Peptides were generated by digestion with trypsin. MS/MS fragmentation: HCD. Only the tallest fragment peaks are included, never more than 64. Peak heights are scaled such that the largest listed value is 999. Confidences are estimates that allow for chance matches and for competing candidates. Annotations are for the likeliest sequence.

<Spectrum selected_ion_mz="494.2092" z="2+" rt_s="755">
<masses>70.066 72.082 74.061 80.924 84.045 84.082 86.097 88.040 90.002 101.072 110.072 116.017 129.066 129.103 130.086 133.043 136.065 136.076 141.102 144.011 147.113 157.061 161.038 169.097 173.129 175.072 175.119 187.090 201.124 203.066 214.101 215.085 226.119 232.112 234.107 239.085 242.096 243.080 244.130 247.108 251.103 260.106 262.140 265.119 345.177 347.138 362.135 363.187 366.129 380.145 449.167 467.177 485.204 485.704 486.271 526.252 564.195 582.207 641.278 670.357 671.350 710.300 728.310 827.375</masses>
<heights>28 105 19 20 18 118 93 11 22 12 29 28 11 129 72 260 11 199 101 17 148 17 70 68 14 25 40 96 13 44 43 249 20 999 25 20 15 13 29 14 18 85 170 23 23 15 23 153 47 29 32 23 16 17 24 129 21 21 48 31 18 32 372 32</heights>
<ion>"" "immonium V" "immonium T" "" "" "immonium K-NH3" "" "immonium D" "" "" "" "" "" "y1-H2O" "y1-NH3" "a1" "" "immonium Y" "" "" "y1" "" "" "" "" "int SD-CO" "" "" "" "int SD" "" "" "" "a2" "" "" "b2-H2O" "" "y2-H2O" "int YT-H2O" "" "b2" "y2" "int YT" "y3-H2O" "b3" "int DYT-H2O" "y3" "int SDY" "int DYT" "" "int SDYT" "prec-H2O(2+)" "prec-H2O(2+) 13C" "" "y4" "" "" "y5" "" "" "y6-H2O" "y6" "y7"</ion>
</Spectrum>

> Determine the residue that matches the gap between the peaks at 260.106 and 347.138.
It works out to 87.032, which fits serine (S) (residue mass 87.032).

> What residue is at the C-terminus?
Residue: lysine (K).

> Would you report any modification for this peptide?
Affirmative: carbamidomethylation on C1.

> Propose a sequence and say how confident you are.
#1 C(+57.02)VSDYTDK	almost certain, 99%